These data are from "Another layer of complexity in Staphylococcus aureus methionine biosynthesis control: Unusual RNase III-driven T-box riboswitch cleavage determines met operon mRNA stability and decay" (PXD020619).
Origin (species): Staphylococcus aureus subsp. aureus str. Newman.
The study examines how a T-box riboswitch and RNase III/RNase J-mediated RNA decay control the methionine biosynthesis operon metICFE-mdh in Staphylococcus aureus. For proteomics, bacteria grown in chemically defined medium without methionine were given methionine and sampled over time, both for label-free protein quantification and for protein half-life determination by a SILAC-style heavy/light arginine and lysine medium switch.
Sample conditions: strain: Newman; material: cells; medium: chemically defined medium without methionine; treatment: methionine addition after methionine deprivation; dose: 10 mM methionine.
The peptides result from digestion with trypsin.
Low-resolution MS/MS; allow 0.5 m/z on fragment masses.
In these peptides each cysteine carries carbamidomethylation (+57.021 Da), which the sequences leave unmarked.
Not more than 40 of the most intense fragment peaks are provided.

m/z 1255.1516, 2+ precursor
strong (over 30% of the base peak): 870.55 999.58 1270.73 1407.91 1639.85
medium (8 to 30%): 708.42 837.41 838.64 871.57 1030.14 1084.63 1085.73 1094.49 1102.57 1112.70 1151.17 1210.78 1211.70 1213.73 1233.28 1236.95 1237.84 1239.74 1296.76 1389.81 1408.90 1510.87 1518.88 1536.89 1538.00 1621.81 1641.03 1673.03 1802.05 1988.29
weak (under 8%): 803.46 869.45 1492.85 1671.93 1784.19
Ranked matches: {"AHIEAWEK(+8.01)EHGTIEPGTFVALR(+10.01)": "99%"}
Mods: a heavy SILAC label on K8 and a heavy SILAC label on R22
Molecular formula: C101[13C]12H171N25[15N]6O33
Calculated monoisotopic mass: 2508.2880 Da
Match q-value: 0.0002
Source protein: Uncharacterized protein (NWMN_0347, A0A0H3K6W6)
Position in protein: 111-132
Species: Staphylococcus aureus
Precursor neutral mass: 2508.289 Da
Residues whose order the peaks leave open: A1-H2, I3-E4, P15-R22
Interpreted peaks:
870.55  y8
999.58  y9
1112.70  y10
1213.73  y11
1270.73  y12
1407.91  y13
1536.89  y14
1673.03  y15
1802.05  y16
1988.29  y17
1030.14  y18++
1151.17  y20++
708.42  b6
837.41  b7
1102.57  b9
1239.74  b10
1296.76  b11
1510.87  b13
1639.85  b14
1389.81  y13-H2O
1518.88  y14-H2O
1784.19  y16-H2O
1210.78  y21-H2O++
1084.63  b9-H2O
1492.85  b13-H2O
1621.81  b14-H2O
1211.70  a10
871.57  y8 M+1
1085.73  b9-H2O M+1
1408.90  y13 M+1
1538.00  y14 M+1
1641.03  b14 M+1